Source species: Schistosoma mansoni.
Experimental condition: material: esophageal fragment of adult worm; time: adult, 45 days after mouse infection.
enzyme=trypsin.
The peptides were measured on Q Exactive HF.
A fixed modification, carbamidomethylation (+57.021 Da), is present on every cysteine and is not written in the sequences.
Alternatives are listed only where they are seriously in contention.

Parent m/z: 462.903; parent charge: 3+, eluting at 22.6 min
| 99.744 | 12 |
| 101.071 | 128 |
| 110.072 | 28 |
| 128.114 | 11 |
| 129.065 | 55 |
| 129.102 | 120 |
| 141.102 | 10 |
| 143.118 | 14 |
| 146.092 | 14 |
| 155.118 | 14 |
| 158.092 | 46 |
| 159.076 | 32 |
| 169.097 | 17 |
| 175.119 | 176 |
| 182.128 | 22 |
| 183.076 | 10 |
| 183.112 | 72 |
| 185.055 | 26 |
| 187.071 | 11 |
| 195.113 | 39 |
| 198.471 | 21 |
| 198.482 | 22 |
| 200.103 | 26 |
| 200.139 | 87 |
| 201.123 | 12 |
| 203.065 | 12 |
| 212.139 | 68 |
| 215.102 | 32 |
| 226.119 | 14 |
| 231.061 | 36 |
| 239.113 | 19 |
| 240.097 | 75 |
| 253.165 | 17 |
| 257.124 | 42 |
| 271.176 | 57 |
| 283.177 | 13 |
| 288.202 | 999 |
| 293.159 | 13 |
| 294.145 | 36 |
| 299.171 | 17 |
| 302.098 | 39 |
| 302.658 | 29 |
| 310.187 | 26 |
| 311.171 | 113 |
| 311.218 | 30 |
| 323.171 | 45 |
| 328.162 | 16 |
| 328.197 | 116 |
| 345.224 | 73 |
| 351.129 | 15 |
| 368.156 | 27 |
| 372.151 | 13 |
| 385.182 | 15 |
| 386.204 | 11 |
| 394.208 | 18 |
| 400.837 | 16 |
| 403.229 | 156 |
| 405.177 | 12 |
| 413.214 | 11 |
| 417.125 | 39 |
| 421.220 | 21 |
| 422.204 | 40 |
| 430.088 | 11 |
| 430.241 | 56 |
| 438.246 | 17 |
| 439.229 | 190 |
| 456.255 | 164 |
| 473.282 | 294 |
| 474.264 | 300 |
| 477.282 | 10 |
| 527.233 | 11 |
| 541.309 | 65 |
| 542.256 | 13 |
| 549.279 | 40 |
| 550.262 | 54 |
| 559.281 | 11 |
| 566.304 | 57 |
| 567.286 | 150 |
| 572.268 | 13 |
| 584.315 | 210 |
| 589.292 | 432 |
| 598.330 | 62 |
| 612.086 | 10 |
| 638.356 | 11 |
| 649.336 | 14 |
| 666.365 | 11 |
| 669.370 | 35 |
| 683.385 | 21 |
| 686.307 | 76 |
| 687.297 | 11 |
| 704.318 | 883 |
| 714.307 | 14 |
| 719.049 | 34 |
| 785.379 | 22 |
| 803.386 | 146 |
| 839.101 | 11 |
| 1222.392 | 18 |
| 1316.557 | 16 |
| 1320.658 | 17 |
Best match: KAQQQVDDADLR
Confidence in the match: confident
Modified residues: none
Monoisotopic mass: 1385.6899 Da
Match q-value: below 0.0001
Protein's organism: Schistosoma mansoni
Precursor neutral mass: 1385.687 Da
Stretches of unproven order: K1-A2
Peak identities:
288.202,y2
704.318,y6
589.292,y5
474.264,y4
584.315,b5
439.229,b4-NH3
175.119,y1
456.255,b4
403.229,y3
567.286,b5-NH3
803.386,y7
101.071,immonium Q
328.197,b3
311.171,b3-NH3
200.139,b2
686.307,y6-H2O
183.112,b2-NH3
271.176,y2-NH3
566.304,b5-H2O
158.092,y1-NH3
257.124,QQ internal
417.125,DDAD internal
302.098,DDA internal
231.061,DD internal
159.076,DA-CO internal
215.102,VD internal
310.187,b3-H2O
200.103,AQ internal
182.128,b2-H2O
785.379,y7-H2O
683.385,b6
438.246,b4-H2O
328.162,AQQ internal
385.182,QQQ internal
572.268,y5-NH3
203.065,DD-CO internal
687.297,y6-NH3
187.071,DA internal
386.204,y3-NH3